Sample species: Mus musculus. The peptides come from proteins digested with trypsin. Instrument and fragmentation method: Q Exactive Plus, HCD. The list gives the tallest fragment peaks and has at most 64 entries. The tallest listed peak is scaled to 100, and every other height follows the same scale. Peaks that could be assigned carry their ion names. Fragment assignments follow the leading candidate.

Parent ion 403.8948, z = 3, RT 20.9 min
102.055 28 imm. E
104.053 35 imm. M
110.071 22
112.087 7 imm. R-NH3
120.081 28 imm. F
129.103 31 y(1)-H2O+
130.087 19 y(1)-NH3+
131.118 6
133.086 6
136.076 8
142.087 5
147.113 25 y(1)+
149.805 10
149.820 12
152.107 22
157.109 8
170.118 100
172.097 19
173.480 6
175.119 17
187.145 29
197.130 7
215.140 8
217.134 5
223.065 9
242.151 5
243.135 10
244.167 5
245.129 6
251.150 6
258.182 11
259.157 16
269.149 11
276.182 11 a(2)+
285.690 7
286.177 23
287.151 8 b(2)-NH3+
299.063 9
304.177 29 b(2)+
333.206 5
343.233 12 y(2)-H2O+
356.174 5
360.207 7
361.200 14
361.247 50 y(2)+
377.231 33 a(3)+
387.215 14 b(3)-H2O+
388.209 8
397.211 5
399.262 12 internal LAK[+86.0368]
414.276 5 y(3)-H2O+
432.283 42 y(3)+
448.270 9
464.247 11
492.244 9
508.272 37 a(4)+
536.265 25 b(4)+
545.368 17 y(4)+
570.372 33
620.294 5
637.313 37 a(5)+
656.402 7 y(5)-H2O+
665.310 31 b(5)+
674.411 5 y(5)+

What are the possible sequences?
RFTMELAK[+86.0368]K, 90%

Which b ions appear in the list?
b2, b4 and b5.

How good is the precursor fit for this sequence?
Using the theoretical m/z of 403.8935, one obtains an error of +3.2 ppm.

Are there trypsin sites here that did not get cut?
Yes, 1; the enzyme did not cut after R1.